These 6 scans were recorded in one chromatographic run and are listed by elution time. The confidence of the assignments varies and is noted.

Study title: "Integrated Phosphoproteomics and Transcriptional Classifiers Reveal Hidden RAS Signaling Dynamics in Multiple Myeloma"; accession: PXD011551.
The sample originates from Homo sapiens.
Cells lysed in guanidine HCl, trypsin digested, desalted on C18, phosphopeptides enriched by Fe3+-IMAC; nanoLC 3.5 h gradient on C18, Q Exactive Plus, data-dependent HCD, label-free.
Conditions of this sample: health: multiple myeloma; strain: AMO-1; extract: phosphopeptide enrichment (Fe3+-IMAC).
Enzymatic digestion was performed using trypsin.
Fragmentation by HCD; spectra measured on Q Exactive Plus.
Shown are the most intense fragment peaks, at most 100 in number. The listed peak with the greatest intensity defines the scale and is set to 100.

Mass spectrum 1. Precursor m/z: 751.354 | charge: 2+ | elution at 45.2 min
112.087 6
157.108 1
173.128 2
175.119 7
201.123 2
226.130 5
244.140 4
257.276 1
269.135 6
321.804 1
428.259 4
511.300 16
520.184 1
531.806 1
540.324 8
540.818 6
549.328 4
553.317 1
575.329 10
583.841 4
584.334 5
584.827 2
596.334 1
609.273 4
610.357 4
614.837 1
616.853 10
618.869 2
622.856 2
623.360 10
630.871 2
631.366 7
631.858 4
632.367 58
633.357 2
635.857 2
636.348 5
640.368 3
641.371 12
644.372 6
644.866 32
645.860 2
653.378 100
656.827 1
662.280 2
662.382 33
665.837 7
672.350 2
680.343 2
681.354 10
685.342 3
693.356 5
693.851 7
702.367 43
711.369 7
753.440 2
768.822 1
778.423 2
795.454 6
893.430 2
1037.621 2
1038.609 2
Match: TVART(+79.97)PLGQRS(+79.97)R
Chance of being right: 0.90
Modified residues: phosphorylation on T5 and phosphorylation on S11
Bonds covered: 4 of 11
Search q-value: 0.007
From protein: Serine/arginine repetitive matrix protein 2 (SRRM2, Q9UQ35)
Order not fixed by the main ion series: T1-V2, A3-R4, P6-S11
Peak labels:
Imm-R-17	112.087
y1-18	157.108
a2	173.128
y1	175.119
b2	201.123
y2-98	244.140
b4	428.259
b5-98	511.300
b10-98(2+)	531.806
b5	609.273
prec-98(2+)	702.367
y7-98	795.454
y7	893.430

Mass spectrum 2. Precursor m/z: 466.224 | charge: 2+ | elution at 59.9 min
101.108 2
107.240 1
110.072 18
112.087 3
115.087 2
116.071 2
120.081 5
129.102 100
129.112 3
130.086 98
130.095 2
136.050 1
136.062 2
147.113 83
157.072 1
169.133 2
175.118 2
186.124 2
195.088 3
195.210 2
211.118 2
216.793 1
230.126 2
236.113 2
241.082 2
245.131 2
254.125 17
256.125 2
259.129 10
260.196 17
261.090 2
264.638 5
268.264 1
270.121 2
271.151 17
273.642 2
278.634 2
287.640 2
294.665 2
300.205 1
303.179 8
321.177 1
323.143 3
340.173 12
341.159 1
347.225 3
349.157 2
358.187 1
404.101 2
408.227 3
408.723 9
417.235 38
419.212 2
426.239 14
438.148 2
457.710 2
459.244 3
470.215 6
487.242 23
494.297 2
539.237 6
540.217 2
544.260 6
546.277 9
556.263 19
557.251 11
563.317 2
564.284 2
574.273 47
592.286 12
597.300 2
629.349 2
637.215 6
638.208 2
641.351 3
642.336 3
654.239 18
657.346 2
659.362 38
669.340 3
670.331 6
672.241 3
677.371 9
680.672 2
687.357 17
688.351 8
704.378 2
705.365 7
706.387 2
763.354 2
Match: NRS(+79.97)FSLK
Chance of being right: 0.99
Modified residues: phosphorylation on S3
Bonds covered: 5 of 6
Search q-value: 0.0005
Order not fixed by the main ion series: N1-R2
Peak labels:
Imm-K	101.108
Imm-R-17	112.087
Imm-F	120.081
y1-18	129.102
Imm-R	129.112
y1-17	130.086
y1	147.113
b2-17	254.125
y2	260.196
b2	271.151
b5-98(2+)	287.640
b3-98	340.173
y3	347.225
prec-98(2+)	417.235
b3	438.148
prec-17(2+)	457.710
b4-98	487.242
y4	494.297
y5-98	563.317
b5-98	574.273
b5-18	654.239
b6-98	687.357

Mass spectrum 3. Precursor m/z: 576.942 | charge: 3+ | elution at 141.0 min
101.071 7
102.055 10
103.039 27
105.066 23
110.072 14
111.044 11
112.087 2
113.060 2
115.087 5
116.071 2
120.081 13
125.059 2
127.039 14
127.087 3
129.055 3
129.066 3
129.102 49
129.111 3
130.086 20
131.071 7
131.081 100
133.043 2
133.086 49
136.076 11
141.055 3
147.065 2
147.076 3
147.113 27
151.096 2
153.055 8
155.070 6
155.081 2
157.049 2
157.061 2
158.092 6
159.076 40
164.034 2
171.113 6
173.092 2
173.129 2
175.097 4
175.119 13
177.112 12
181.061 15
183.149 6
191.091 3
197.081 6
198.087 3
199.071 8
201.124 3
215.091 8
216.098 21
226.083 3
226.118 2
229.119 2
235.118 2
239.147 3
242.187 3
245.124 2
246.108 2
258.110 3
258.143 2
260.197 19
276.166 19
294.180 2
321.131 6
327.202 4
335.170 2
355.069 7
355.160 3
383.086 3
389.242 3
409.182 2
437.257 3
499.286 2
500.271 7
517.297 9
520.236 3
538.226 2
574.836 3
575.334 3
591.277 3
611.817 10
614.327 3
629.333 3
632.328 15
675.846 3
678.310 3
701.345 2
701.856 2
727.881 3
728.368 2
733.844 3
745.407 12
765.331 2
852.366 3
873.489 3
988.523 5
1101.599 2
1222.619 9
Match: SASQS(+79.97)SLDKLDQELK
Chance of being right: 0.70
Not ruled out: SASQSS(+79.97)LDKLDQELK [0.30]
From protein: C-Jun-amino-terminal kinase-interacting protein 4 (SPAG9, O60271)
Peak labels (top candidate):
Imm-Q	101.071
Imm-E	102.055
y1-18	129.102
y1-17	130.086
a2	131.081
y1	147.113
b2	159.076
y2-18	242.187
b3	246.108
y2	260.197
y3	389.242
y7(2+)	437.257
y4-18	499.286
y4-17	500.271
y4	517.297
y11-98(2+)	629.333
y5	632.328
y6-17	728.368
y12-17(2+)	733.844
y6	745.407
y7	873.489
y8	988.523
y9	1101.599

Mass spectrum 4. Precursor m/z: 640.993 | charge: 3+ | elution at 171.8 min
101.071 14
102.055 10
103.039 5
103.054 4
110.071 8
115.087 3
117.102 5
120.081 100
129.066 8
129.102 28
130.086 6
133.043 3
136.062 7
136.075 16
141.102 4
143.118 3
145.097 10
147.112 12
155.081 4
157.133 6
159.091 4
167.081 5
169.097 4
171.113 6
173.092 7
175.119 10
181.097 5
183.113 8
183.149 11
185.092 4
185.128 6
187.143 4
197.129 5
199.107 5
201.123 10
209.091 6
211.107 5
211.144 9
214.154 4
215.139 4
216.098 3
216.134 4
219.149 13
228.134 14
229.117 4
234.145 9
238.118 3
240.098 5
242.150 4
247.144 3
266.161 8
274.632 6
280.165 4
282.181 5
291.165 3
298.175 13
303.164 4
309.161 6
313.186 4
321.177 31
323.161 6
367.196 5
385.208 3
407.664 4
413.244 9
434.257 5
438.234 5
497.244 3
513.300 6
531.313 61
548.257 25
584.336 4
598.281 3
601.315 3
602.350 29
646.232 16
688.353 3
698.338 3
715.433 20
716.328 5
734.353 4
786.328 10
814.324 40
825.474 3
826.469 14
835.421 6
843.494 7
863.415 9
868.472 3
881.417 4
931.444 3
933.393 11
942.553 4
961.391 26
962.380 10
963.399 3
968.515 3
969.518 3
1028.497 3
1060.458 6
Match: EPGGRS(+79.97)PAFVQLAPLSSK
Chance of being right: 0.99
Modified residues: phosphorylation on S6
Bonds covered: 10 of 17
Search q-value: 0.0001
From protein: Host cell factor 1 (HCFC1, P51610)
Order not fixed by the main ion series: E1-R5, S6-F9
Peak labels:
Imm-Q	101.071
a1	102.055
Imm-F	120.081
y1-18	129.102
y1-17	130.086
internal PA-28	141.102
y1	147.112
internal PG	155.081
internal LA-28	157.133
internal PA	169.097
internal LS-18	183.113
internal PL-28	183.149
internal LA	185.128
a2	199.107
internal LS	201.123
b2-18	209.091
internal PL	211.144
internal QL-28	214.154
y2-18	216.134
internal FV-28	219.149
internal VQ	228.134
y2	234.145
internal QL	242.150
internal FV	247.144
y5(2+)	266.161
internal PLS-18	280.165
internal LAP	282.181
internal PLS	298.175
y3-18	303.164
internal QLA	313.186
y3	321.177
internal PLSS	385.208
b8-18(2+)	407.664
y8-18(2+)	413.244
y4	434.257
b5	497.244
y5-18	513.300
y5	531.313
y6-18	584.336
y6	602.350
b6-18	646.232
y7	715.433
b8-98	734.353
b8-18	814.324
y8-18	825.474
y8-17	826.469
y8	843.494
b9-98	881.417
y9	942.553
b9-18	961.391
b9-17	962.380
b10-18	1060.458

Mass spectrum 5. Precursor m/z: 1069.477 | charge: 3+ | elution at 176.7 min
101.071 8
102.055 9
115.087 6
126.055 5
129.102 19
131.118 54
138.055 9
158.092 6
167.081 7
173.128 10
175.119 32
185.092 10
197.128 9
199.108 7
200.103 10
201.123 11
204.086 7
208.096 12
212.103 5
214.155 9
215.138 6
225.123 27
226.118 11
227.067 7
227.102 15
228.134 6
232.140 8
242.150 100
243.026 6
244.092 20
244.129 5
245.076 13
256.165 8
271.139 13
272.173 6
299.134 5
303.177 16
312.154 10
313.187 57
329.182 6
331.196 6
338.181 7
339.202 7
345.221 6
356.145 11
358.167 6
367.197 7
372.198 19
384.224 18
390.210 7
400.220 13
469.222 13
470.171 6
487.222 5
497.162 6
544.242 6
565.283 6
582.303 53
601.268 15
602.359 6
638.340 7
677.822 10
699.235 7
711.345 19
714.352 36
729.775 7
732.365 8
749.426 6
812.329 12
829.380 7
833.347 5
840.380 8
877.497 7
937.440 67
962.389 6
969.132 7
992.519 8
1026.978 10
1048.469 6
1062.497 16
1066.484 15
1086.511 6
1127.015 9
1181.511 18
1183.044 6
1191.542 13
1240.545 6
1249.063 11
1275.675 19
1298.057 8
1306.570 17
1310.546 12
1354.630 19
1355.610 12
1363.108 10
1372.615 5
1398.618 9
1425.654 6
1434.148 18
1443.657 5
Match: LQAALDDEEAGGRPAMEPGNGSLDLGGDS(+79.97)AGR
Chance of being right: 0.99
Modified residues: phosphorylation on S29
Bonds covered: 8 of 31
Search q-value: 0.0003
From protein: Heterogeneous nuclear ribonucleoprotein U (HNRNPU, Q00839)
Order not fixed by the main ion series: L1-Q2, L5-D24, L25-D28
Peak labels:
Imm-Q	101.071
Imm-E	102.055
y1-17	158.092
internal SL-28	173.128
y1	175.119
internal EP-28	199.108
internal QA	200.103
internal SL	201.123
a2	214.155
b2-17	225.123
internal DE-18	227.067
internal EP	227.102
internal LGG	228.134
y2	232.140
b2	242.150
internal DE	245.076
internal AAL	256.165
internal QAA	271.139
y3	303.177
b3	313.187
b4-17	367.197
y4-98	372.198
b4	384.224
y4	470.171
y5-98	487.222
y6-98	544.242
y7-98	601.268
y15-98(2+)	677.822
y8-98	714.352
y8	812.329
y9-98	829.380
y22-98(2+)	1026.978
y23-98(2+)	1062.497
y12-98	1086.511
y24-98(2+)	1127.015
y25-98(2+)	1191.542
y26-98(2+)	1249.063
y27-98(2+)	1306.570
y15-98	1354.630
y28-98(2+)	1363.108
y29-98(2+)	1398.618
y30-98(2+)	1434.148

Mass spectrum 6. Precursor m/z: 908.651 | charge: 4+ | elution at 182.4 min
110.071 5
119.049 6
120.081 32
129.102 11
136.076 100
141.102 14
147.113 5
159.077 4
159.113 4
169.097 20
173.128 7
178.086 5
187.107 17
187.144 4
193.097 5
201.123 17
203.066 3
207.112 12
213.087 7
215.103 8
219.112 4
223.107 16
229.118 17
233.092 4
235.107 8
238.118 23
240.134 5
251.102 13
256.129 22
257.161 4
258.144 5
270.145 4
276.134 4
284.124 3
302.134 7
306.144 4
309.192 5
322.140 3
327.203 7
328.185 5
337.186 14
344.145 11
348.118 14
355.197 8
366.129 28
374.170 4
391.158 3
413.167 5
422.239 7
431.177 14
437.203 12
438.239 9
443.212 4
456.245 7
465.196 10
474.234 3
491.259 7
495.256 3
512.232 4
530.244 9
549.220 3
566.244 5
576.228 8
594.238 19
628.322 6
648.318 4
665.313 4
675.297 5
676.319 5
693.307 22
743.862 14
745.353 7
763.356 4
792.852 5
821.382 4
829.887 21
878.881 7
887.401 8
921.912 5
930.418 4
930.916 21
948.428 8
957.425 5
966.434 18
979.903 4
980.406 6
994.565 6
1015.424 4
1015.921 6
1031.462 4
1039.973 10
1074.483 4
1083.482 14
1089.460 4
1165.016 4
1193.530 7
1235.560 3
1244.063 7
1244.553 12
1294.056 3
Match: YSDVEVPASVTGYSFASDGDSGTC(+57.02)SPLRHS(+79.97)FQK
Chance of being right: 0.90
Not ruled out: YSDVEVPASVTGYSFASDGDSGTC(+57.02)S(+79.97)PLRHSFQK [0.05]
Modified residues: carbamidomethylation on C24 and phosphorylation on S30
Bonds covered: 12 of 32
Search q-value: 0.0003
From protein: Alpha-adducin (ADD1, P35611)
Order not fixed by the main ion series: Y1-S2, P7-S9, V10-F15, S17-D18, G19-D20, S21-S30, F31-Q32
Peak labels (top candidate):
Imm-H	110.071
Imm-F	120.081
y1-18	129.102
Imm-Y	136.076
internal PA-28	141.102
y1	147.113
internal AS	159.077
internal SV-28	159.113
internal PA	169.097
internal VT-28	173.128
internal SV	187.107
internal VT	201.123
internal SD	203.066
internal SF-28	207.112
internal DV	215.103
internal FA	219.112
a2	223.107
internal VE	229.118
b2-18	233.092
internal SF	235.107
internal PAS-18	238.118
b2	251.102
internal PAS	256.129
y2-18	257.161
y2-17	258.144
internal FQ	276.134
internal SDV-18	284.124
internal SDV	302.134
internal SFA	306.144
internal TGY	322.140
internal VEV	328.185
internal DVE	344.145
b3-18	348.118
internal VPAS	355.197
b3	366.129
y3	422.239
internal SDVE	431.177
a4	437.203
internal DVEV	443.212
internal PASVT	456.245
b4	465.196
y4-98	491.259
a5	566.244
b5-18	576.228
b5	594.238
y5-98	628.322
a6	665.313
b6-18	675.297
b6	693.307
y13-98(2+)	743.862
y13(2+)	792.852
y15-98(2+)	829.887
y15(2+)	878.881
y16-98(2+)	887.401
b9-18	930.418
y17-98(2+)	930.916
b9	948.428
y18-98(2+)	966.434
y17(2+)	979.903
y17(2+) iso1	980.406
y8-98	994.565
y18(2+)	1015.424
y18(2+) iso1	1015.921
y19-98(2+)	1039.973
y20-98(2+)	1083.482
y21-98(2+)	1165.016
y22-98(2+)	1193.530